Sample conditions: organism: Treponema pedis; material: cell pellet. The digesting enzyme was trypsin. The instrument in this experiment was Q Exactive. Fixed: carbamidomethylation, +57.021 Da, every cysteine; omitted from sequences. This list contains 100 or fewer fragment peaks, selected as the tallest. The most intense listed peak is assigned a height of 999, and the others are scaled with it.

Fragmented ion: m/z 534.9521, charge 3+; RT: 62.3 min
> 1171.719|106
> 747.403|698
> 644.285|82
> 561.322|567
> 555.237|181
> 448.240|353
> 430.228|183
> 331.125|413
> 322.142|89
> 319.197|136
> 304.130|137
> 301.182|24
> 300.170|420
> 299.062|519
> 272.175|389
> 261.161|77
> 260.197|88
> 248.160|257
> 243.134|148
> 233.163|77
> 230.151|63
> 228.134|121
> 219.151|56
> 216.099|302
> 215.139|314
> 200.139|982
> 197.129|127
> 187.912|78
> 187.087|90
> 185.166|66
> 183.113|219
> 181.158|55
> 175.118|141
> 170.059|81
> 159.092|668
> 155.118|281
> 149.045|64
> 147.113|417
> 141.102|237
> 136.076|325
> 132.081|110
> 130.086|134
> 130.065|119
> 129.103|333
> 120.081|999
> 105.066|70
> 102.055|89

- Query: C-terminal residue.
  Lysine, symbol K.

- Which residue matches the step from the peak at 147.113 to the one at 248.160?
  They sit 101.047 apart, and that matches threonine (T) (residue mass 101.048).

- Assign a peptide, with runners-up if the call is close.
  ELSQDAVLWIEATK (near certain)

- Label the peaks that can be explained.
  y1 = 147.11, y2 = 248.16, y3 = 319.20, y4 = 448.24, y5 = 561.32, y6 = 747.40, b2 = 243.13, b6 = 644.29, y1-18 = 129.10, y1-17 = 130.09, y2-18 = 230.15, y3-18 = 301.18, y4-18 = 430.23, b5-18 = 555.24, a1 = 102.06, a2 = 215.14, int(SQD) = 331.13, immonium W = 159.09

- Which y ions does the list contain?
  y1, y2, y3, y4, y5 and y6.